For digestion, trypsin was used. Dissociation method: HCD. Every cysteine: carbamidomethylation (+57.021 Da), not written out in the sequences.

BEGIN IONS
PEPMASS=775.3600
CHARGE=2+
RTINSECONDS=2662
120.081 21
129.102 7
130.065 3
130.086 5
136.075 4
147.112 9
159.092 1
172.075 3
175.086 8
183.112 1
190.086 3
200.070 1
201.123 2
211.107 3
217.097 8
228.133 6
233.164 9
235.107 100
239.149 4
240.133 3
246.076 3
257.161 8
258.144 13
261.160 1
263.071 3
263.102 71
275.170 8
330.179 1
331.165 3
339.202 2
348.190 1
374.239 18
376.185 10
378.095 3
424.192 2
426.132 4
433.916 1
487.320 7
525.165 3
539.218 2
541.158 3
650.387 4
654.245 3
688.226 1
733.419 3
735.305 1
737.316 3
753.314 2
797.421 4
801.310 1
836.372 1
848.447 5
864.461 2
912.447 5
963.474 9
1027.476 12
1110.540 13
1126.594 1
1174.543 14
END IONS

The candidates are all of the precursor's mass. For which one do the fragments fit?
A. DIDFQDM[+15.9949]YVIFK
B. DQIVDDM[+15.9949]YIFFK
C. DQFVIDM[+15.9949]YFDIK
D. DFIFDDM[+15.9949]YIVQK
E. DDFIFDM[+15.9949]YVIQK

Selected: D, DFIFDDM[+15.9949]YIVQK.

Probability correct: 99%
Assignments: 120.081 -> imm F, 129.102 -> y1-H2O, 130.086 -> y1-NH3, 136.075 -> imm Y, 147.112 -> y1, 228.133 -> internal VQ, 233.164 -> internal FI-CO, 235.107 -> a2, 257.161 -> y2-H2O, 258.144 -> y2-NH3, 261.160 -> internal FI, 263.071 -> internal DM[+15.9949], 263.102 -> b2, 275.170 -> y2, 348.190 -> a3, 374.239 -> y3, 376.185 -> b3, 378.095 -> internal DDM[+15.9949], 424.192 -> internal M[+15.9949]YI, 426.132 -> internal DM[+15.9949]Y, 487.320 -> y4, 525.165 -> internal FDDM[+15.9949], 539.218 -> internal DM[+15.9949]YI, 541.158 -> internal DDM[+15.9949]Y, 650.387 -> y5, 733.419 -> y6-CH4SO, 753.314 -> b6, 797.421 -> y6, 848.447 -> y7-CH4SO, 912.447 -> y7, 963.474 -> y8-CH4SO, 1027.476 -> y8, 1110.540 -> y9-CH4SO, 1174.543 -> y9